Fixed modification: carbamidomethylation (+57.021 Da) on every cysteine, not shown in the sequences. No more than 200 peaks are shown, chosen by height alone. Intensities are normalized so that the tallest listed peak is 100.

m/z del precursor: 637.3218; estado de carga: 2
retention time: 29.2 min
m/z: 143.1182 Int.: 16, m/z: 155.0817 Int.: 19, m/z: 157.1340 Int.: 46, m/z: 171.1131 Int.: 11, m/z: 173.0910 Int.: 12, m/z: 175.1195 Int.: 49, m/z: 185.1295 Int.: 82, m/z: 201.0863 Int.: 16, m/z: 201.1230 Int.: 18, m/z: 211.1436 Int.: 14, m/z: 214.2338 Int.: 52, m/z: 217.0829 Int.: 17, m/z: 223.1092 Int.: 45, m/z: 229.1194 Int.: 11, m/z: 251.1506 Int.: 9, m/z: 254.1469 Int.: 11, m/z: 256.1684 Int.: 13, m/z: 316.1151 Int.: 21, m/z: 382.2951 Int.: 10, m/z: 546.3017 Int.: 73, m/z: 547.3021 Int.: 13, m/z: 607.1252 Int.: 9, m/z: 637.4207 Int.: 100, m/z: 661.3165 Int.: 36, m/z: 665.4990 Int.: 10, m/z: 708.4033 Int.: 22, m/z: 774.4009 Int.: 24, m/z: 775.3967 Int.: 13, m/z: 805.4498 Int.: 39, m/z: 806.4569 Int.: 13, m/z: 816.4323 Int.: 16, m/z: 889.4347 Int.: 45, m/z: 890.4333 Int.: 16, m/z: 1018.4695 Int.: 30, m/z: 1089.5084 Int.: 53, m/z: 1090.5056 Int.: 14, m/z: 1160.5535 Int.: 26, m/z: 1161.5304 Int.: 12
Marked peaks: 175.1195 y1, 546.3017 y5, 661.3165 y6, 774.4009 y7, 889.4347 y8, 1018.4695 y9, 1089.5084 y10, 1160.5535 y11, 185.1295 b2, 256.1684 b3, 157.1340 a2, 173.0910 internal AE-CO, 201.0863 internal AE, 201.1230 internal DL-CO, 229.1194 internal DL, 316.1151 internal AED, 547.3021 y5 13C, 890.4333 y8 13C, 1090.5056 y10 13C
Matches:
- IAAEDLDGQVSR - 99%
Mods: none
Formula: C52H88N16O21
Explained intensity: 58%
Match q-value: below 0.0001
Protein: Uncharacterized protein Rv2229c (Rv2229c, P9WLH3)
Species: Mycobacterium tuberculosis
Precursor neutral mass: 1272.629 Da
Residues whose order the peaks leave open: G8-S11

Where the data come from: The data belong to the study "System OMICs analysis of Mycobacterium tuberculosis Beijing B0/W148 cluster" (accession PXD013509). The analysed material came from Mycobacterium tuberculosis. The sample: material: cells; medium: Middlebrook 7H9 with OADC; extract: whole-cell lysate, in-gel trypsin digest. Enzymatic digestion was performed using trypsin. Data acquired on Q Exactive.